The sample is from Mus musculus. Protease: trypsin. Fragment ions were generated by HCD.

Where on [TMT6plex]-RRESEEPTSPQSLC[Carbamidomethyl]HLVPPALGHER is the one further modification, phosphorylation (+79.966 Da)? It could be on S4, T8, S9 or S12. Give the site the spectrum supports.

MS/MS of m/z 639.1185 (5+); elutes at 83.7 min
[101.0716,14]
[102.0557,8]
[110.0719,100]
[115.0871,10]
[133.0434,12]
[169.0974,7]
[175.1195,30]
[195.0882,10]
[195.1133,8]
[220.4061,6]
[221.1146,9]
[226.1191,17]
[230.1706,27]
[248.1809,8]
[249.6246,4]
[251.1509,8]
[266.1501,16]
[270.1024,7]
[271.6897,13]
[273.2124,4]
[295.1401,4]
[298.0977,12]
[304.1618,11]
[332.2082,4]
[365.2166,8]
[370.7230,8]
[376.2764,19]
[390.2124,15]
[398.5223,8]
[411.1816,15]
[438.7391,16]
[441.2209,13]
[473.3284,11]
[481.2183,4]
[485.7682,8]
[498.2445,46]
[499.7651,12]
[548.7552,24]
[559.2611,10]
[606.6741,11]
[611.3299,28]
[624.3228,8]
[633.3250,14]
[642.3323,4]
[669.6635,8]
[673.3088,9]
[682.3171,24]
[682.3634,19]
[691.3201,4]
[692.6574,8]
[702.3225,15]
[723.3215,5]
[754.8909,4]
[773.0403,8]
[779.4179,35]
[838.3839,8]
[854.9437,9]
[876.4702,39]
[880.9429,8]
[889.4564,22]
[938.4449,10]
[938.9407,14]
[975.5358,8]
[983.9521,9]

S4 accounts for b7 3+ at 398.5223 and b6 2+ at 548.7552, which T8 cannot do. Compatible with b7 3+ at 398.5223, b6 2+ at 548.7552 and y17 3+ at 633.3250: S4. Not compatible: S9. With the modification on S4 there is a fit to b7 3+ at 398.5223, b6 2+ at 548.7552 and y17 3+ at 633.3250; with it on S12 there is not. With the modification at S4, the peptide reads [TMT6plex]-RRES[Phospho]EEPTSPQSLC[Carbamidomethyl]HLVPPALGHER.

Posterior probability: 99%
Fragment annotation: 175.1195 y1, 304.1618 y2, 441.2209 y3, 221.1146 y3 2+, 498.2445 y4, 249.6246 y4 2+, 611.3299 y5, 682.3634 y6, 779.4179 y7, 390.2124 y7 2+, 876.4702 y8, 438.7391 y8 2+, 975.5358 y9, 633.3250 y17 3+, 271.6897 b2 2+, 548.7552 b6 2+, 398.5223 b7 3+, 691.3201 b9 2+, 983.9521 b14 2+, 481.2183 y4-NH3, 370.7230 b4-H3PO4 2+, 499.7651 b6-H3PO4 2+, 642.3323 b9-H3PO4 2+, 682.3171 b9-H2O 2+, 754.8909 b11-H3PO4 2+, 838.3839 b12-H2O 2+, 854.9437 b13-H3PO4 2+, 169.0974 internal PA, 195.0882 internal GH, 195.1133 internal PP, 226.1191 internal PQ, 251.1509 internal HL, 266.1501 internal PPA, 270.1024 internal C[Carbamidomethyl]H-CO, 298.0977 internal C[Carbamidomethyl]H, 365.2166 internal VPPA, 411.1816 internal LC[Carbamidomethyl]H, 723.3215 internal PQSLC[Carbamidomethyl]H, 101.0716 Q immonium, 102.0557 E immonium, 110.0719 H immonium, 133.0434 C(cam) immonium, 230.1706 tag ion